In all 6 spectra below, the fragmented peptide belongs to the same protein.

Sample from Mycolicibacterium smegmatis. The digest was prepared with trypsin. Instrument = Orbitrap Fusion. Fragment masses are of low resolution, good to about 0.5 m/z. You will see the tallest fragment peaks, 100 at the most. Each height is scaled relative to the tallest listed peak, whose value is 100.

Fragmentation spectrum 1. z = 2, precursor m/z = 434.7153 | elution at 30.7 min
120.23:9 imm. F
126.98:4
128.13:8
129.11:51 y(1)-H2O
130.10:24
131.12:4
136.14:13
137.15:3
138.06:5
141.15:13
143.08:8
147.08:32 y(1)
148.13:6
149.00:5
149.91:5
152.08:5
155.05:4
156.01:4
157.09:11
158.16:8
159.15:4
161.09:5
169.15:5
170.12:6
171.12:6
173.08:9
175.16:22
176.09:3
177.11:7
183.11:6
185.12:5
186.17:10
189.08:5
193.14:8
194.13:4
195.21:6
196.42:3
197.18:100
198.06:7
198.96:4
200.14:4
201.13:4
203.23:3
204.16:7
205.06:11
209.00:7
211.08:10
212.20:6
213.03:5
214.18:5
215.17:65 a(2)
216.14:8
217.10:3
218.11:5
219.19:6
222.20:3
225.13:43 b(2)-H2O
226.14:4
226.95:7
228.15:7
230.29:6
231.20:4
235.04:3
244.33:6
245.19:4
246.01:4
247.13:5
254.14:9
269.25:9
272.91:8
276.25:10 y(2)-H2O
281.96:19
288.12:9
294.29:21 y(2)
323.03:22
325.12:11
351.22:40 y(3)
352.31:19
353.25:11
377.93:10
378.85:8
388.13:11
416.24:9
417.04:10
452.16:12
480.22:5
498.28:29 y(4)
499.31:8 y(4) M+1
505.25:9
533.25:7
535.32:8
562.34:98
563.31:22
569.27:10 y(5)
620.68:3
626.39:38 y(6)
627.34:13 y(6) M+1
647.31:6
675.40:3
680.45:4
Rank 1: ELGAM[+15.9949]GFK (near certain)

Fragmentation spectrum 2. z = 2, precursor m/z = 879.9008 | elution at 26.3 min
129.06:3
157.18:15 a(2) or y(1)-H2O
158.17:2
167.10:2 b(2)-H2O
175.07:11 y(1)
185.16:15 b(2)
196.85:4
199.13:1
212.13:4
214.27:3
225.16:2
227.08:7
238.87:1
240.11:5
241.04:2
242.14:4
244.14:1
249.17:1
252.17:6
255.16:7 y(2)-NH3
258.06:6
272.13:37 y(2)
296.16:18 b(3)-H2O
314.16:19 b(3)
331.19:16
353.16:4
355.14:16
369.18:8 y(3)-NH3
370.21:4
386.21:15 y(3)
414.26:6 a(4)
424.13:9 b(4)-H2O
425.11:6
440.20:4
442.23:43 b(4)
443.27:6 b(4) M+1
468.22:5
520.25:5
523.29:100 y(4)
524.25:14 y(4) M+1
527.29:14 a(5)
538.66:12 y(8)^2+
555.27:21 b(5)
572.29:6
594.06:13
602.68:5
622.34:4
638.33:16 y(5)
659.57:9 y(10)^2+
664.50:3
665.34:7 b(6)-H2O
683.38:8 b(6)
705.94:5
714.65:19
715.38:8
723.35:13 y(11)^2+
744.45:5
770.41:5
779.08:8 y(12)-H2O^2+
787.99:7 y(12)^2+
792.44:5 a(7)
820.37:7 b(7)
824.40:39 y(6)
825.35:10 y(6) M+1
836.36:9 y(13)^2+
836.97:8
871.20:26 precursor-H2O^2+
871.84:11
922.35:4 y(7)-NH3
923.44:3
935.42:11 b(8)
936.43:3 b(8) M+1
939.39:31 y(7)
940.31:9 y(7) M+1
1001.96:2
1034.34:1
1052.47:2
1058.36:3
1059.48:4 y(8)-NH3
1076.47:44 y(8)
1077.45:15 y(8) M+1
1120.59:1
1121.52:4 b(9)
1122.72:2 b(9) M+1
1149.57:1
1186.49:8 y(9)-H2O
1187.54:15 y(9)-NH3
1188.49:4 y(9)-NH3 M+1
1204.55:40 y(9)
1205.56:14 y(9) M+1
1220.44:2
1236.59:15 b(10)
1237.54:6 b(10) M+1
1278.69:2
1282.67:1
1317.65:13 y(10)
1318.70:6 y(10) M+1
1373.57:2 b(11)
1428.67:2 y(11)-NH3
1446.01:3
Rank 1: SPEQIQHDWDHNPR (near certain)

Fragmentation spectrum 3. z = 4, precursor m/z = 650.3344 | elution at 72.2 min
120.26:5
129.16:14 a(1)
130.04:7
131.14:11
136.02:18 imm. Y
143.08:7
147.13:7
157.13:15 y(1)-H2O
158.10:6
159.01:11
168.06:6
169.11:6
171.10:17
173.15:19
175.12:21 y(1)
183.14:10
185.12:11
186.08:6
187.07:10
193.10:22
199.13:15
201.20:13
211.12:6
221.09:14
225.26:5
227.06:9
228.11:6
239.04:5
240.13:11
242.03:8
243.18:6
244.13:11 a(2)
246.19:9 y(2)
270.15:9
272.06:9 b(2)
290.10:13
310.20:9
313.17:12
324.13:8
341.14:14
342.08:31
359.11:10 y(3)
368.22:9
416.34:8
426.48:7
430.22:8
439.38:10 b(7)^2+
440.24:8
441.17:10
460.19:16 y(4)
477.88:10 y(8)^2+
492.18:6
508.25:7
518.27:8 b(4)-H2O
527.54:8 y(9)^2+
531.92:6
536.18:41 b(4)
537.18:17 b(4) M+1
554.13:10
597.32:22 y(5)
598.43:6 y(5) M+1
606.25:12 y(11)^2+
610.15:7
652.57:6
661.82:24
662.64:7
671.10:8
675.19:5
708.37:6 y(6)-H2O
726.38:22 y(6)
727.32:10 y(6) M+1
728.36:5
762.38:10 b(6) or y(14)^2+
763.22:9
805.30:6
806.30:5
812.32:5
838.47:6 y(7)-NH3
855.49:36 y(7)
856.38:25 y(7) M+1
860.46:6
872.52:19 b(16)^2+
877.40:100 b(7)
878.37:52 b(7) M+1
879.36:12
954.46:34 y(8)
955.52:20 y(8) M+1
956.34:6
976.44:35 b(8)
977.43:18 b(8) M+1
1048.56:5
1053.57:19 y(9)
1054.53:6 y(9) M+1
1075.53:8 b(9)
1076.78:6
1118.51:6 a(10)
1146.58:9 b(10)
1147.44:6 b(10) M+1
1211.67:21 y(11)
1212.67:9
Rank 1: RDYTPEDVVALQGTVVEEHTLAR (near certain)

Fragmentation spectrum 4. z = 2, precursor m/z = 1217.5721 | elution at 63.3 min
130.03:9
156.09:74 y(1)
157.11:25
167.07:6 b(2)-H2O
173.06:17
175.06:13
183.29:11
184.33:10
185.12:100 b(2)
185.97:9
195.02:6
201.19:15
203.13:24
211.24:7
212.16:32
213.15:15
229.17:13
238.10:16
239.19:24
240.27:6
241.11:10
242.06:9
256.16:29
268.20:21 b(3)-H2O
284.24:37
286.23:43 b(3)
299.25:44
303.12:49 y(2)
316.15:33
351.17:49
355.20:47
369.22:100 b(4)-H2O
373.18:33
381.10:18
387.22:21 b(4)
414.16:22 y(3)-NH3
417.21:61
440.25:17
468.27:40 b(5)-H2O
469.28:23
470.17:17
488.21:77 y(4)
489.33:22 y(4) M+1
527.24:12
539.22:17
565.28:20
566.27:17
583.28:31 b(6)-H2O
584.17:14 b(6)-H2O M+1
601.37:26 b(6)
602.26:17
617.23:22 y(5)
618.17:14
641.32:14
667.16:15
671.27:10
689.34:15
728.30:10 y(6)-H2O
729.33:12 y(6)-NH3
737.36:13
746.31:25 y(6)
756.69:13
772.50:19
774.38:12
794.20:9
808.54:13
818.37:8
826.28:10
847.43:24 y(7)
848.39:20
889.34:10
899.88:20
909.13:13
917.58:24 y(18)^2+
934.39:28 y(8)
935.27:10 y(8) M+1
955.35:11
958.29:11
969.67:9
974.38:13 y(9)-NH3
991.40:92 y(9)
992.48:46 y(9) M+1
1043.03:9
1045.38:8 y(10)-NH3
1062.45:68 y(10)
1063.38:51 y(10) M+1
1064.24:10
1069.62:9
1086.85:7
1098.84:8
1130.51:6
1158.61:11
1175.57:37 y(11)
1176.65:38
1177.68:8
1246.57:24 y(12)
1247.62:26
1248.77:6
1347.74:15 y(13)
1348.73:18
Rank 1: IATTVDPNSSTTALAGSTEEGQFH (near certain)

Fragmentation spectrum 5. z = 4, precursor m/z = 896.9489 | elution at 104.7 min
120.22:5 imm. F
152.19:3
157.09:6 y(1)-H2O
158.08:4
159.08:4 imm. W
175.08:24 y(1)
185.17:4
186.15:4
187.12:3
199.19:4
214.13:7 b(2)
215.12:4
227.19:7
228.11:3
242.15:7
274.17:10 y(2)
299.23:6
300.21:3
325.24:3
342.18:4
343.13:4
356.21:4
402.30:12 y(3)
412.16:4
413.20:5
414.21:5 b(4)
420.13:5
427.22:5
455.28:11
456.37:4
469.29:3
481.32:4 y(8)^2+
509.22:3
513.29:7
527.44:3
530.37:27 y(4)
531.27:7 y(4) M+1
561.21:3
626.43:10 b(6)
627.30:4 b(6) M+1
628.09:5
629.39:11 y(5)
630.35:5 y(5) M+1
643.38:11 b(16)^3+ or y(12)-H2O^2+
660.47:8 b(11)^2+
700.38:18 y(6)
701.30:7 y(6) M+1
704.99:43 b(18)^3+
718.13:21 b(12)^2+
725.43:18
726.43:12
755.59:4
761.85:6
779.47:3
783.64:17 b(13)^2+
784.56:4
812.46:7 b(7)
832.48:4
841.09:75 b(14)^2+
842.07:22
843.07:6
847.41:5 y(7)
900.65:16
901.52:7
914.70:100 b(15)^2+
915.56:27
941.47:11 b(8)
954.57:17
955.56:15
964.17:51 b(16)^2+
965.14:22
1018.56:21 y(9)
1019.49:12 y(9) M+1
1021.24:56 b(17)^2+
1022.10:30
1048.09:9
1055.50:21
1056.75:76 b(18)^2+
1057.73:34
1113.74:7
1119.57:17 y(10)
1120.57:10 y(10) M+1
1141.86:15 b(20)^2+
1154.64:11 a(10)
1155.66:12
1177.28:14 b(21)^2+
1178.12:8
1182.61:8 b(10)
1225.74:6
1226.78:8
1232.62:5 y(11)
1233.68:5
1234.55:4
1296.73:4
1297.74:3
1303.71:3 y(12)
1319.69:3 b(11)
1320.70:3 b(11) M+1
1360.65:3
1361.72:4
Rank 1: RGAEVLWEQLHDMDFVNALGALTGNM[+15.9949]AVQQVR (near certain)

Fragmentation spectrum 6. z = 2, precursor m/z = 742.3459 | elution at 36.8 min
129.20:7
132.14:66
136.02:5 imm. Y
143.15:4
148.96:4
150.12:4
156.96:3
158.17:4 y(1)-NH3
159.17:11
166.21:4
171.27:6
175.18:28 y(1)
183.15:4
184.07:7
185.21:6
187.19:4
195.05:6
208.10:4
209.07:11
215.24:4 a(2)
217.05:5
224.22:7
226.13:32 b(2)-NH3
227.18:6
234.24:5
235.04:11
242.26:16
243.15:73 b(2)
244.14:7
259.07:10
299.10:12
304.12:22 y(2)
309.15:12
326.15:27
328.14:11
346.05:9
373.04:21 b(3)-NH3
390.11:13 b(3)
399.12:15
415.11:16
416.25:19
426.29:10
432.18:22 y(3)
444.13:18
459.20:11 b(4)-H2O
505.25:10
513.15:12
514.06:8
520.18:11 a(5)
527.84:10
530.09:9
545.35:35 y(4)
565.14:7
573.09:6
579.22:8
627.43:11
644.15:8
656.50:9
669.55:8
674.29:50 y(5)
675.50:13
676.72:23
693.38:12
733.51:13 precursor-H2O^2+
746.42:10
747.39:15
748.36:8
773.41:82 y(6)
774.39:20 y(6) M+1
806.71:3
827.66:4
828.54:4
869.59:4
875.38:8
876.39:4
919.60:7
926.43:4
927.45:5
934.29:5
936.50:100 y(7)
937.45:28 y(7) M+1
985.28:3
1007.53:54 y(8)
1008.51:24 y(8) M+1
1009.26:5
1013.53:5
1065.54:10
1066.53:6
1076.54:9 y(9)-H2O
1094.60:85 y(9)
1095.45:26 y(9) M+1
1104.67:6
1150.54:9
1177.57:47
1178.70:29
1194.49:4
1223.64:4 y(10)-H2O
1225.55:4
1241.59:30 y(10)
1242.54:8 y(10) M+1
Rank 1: NQM[+15.9949]SAYVELQER (near certain)

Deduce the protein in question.
Isocitrate lyase (icl, I7G4E1).

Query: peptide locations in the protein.
SPEQIQHDWDHNPR (9-22), RDYTPEDVVALQGTVVEEHTLAR (28-50), RGAEVLWEQLHDMDFVNALGALTGNMAVQQVR (51-82), ELGAMGFK (335-342), NQMSAYVELQER (368-379), IATTVDPNSSTTALAGSTEEGQFH (405-428).

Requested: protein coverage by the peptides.
covered=113; length=428 residues; coverage=26%